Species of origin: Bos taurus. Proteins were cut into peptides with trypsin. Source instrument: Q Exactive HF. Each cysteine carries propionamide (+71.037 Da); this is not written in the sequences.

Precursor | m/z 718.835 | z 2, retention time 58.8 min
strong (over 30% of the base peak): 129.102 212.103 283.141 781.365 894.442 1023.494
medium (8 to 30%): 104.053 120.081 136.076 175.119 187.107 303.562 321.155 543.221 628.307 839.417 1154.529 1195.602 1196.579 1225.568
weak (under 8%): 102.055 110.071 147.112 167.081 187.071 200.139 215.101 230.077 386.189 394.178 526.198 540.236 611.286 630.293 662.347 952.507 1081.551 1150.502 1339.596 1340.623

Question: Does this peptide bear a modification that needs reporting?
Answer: No.

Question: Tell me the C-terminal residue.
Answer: Arginine, symbol R.

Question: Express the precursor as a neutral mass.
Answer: 1435.655 Da, found by subtracting 1.00728 from the m/z and multiplying the difference by 2.

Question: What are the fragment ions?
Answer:
175.119 → y1 +R
781.365 → y6
894.442 → y7 +L
1023.494 → y8 +E
1154.529 → y9 +M
1225.568 → y10 +A
212.103 → b2 +PN
283.141 → b3 +A
543.221 → b5 +ME
526.198 → b5-NH3
102.055 → imm(E)
104.053 → imm(M)
136.076 → imm(Y)

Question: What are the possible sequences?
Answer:
  PNAMELPSMYQR | 0.99

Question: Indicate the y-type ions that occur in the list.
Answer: y1, y6, y7, y8, y9 and y10.